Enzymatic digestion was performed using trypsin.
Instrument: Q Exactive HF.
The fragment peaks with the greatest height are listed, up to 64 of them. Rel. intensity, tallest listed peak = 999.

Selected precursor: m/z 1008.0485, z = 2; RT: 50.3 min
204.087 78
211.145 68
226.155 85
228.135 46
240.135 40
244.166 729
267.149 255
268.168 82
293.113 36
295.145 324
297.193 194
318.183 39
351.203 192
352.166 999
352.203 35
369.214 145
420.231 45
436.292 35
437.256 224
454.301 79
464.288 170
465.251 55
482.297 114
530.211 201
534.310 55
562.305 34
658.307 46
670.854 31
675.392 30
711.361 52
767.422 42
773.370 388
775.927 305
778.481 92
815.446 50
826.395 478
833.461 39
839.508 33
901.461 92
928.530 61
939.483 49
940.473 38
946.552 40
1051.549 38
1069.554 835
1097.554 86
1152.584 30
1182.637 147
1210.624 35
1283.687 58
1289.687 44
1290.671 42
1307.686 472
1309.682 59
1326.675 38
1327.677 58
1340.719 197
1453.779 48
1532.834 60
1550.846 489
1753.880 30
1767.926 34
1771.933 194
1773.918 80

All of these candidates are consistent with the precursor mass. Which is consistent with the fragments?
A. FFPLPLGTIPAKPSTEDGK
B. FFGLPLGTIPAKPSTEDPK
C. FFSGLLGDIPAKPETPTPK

B
Matched b and y fragment ions: 1 for A, 17 for B and 3 for C.

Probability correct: 0.99
Peak assignments: 352.166 -> b3 | 1069.554 -> y10 | 244.166 -> y2 | 1550.846 -> y15 | 773.370 -> y7 | 295.145 -> b2 | 775.927 -> y15^2+ | 267.149 -> a2 | 437.256 -> a4 | 530.211 -> internal PSTED | 1340.719 -> y13 | 1771.933 -> b17 | 297.193 -> internal PAK | 1182.637 -> y11 | 369.214 -> internal PLGT | 482.297 -> internal PLGTI | 901.461 -> y8 | 226.155 -> y2-18 | 268.168 -> internal GLP | 211.145 -> internal LP | 928.530 -> b9-18 | 1532.834 -> y15-18 | 1283.687 -> y12 | 534.310 -> a5 | 465.251 -> b4 | 815.446 -> b8-18 | 658.307 -> y6-18 | 318.183 -> internal FGL | 833.461 -> b8 | 1051.549 -> y10-18 | 562.305 -> b5 | 670.854 -> y13^2+ | 675.392 -> b6